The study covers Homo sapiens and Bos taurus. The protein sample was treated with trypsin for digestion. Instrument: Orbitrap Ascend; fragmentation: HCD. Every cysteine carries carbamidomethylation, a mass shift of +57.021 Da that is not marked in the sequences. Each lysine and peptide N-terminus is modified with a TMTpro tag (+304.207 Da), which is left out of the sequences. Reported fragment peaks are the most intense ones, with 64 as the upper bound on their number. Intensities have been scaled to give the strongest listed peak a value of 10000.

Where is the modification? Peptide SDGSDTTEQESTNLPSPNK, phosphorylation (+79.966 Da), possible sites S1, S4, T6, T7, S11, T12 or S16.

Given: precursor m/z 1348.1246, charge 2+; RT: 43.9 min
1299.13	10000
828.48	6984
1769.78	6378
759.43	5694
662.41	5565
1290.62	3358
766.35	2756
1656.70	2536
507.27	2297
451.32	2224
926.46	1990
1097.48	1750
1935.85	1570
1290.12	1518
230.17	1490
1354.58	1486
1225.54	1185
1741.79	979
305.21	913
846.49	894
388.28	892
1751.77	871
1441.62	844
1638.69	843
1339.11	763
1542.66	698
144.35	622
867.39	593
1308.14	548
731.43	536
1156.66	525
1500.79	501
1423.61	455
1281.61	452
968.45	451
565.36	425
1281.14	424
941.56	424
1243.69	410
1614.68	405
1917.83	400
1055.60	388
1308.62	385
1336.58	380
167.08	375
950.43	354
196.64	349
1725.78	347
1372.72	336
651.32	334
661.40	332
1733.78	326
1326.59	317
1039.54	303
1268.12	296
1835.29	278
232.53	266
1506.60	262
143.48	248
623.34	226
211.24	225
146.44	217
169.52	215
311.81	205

The evidence from y5 at 926.46, b13 at 1656.70 and b14 at 1769.78 fits S16 and not T12. For y5 at 926.46, b13 at 1656.70 and b14 at 1769.78, S16 gives a match and placement on S11 gives none. Putting the modification on S16 matches y5 at 926.46, b13 at 1656.70 and b14 at 1769.78; putting it on T7 does not. The site is S16: SDGSDTTEQESTNLPS(ph)PNK.

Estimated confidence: 99%
Fragment ions: 1299.13 -> p-H3PO4++, 828.48 -> y5-H3PO4, 1769.78 -> b14, 662.41 -> y3, 766.35 -> b5, 1656.70 -> b13, 507.27 -> b2, 451.32 -> y1, 926.46 -> y5, 1097.48 -> b8, 1935.85 -> b16-H3PO4, 1354.58 -> b10, 1225.54 -> b9, 1741.79 -> a14, 305.21 -> intact tag, 1751.77 -> b14-H2O, 1441.62 -> b11, 1638.69 -> b13-H2O, 1339.11 -> p-H2O++, 1542.66 -> b12, 867.39 -> b6, 731.43 -> y4-H3PO4, 1156.66 -> y8-H3PO4, 1500.79 -> y11-H3PO4, 1423.61 -> b11-H2O, 968.45 -> b7, 565.36 -> y2, 941.56 -> y6-H3PO4, 1243.69 -> y9-H3PO4, 1055.60 -> y7-H3PO4, 1336.58 -> b10-H2O, 950.43 -> b7-H2O, 1372.72 -> y10-H3PO4, 651.32 -> b4, 1326.59 -> a10, 1039.54 -> y6